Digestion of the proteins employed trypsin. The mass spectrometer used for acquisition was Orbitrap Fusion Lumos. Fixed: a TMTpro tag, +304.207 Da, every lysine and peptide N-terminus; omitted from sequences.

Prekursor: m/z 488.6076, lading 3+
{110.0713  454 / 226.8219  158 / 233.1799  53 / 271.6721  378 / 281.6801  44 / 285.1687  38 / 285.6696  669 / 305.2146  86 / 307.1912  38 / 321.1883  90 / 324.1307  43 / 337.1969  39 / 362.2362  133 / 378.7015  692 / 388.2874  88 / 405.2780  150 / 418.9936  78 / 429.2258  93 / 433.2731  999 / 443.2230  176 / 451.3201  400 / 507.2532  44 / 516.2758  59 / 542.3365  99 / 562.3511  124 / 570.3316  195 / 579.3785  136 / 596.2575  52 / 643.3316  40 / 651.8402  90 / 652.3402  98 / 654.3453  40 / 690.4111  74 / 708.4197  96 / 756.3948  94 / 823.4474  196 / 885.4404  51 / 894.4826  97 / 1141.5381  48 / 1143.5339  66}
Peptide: GAHADEQK (confident)
Elemental formula: C50[13C]14H104N14[15N]4O20; Calculated mass: 1462.8025 Da; Explained intensity: 79%; Backbone bonds with an ion: 7 of 7; Precursor neutral mass: 1462.801 Da; Residues the ladder does not order: none
Annotated peaks: 433.2731 (b2), 378.7015 (b5++), 285.6696 (b3++), 110.0713 (H immonium), 451.3201 (y1), 823.4474 (y4), 570.3316 (b3), 443.2230 (b6++), 405.2780 (a2), 579.3785 (y2), 362.2362 (b1), 562.3511 (y2-NH3), 542.3365 (a3), 894.4826 (y5), 708.4197 (y3), 756.3948 (b5), 321.1883 (b4++), 305.2146 (whole tag), 690.4111 (y3-H2O), 516.2758 (y6++), 885.4404 (b6), 281.6801 (y2-NH3++), 507.2532 (b7++), 324.1307 (int HAD)